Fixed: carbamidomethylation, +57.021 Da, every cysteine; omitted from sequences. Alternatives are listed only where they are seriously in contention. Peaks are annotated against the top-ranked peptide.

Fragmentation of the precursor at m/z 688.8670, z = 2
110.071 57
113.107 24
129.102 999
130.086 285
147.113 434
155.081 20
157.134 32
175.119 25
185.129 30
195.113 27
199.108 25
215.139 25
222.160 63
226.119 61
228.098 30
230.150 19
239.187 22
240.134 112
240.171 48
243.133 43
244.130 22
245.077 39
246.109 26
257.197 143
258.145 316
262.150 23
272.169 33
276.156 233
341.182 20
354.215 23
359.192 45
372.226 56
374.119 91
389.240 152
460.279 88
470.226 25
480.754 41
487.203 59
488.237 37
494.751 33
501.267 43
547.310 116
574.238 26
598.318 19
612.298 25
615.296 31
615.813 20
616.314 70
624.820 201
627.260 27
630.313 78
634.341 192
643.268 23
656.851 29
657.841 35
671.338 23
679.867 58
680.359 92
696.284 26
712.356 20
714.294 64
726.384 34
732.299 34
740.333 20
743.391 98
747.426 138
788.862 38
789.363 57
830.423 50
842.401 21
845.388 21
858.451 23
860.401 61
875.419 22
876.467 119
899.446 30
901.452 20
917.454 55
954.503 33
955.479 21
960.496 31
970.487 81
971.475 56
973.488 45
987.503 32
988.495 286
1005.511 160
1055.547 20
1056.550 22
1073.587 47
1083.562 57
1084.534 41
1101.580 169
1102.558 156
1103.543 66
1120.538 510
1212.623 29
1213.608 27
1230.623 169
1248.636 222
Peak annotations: 129.102 [y1-18]; 130.086 [y1-17]; 147.113 [y1]; 157.134 [internal AL-28]; 185.129 [internal AL]; 215.139 [internal EL-28]; 228.098 [internal SSA-18]; 239.187 [b2-18]; 240.171 [b2-17]; 243.133 [internal EL]; 244.130 [internal KD]; 245.077 [internal DE]; 246.109 [internal SSA]; 257.197 [b2]; 258.145 [y2-18]; 276.156 [y2]; 354.215 [b3-18]; 359.192 [internal LSSA]; 372.226 [b3]; 374.119 [internal DEE]; 389.240 [y3]; 460.279 [y4]; 487.203 [internal DEEL]; 494.751 [b9(2+)]; 501.267 [b4]; 547.310 [y5]; 612.298 [b5-18]; 615.813 [b11(2+)]; 624.820 [y11(2+)]; 630.313 [b5]; 634.341 [y6]; 679.867 [precursor-18(2+)]; 680.359 [precursor-17(2+)]; 743.391 [b6]; 747.426 [y7]; 830.423 [b7]; 858.451 [y8-18]; 876.467 [y8]; 899.446 [b8-18]; 917.454 [b8]; 960.496 [a9]; 970.487 [b9-18]; 971.475 [b9-17]; 987.503 [y9-18]; 988.495 [b9]; 1005.511 [y9]; 1073.587 [a10]; 1083.562 [b10-18]; 1101.580 [b10]; 1120.538 [y10]; 1212.623 [b11-18]; 1230.623 [b11]; 1248.636 [y11]
Best match: KKDEELSSALEK [0.99]
Monoisotopic mass: 1375.7195 Da
Error: -0.0 ppm
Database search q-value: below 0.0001
Observed mass: 1375.719 Da
Order not shown by the fragments: none

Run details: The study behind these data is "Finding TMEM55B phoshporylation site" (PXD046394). The specimen is from Homo sapiens. The protease here was trypsin. Acquired on Orbitrap Fusion Lumos with HCD.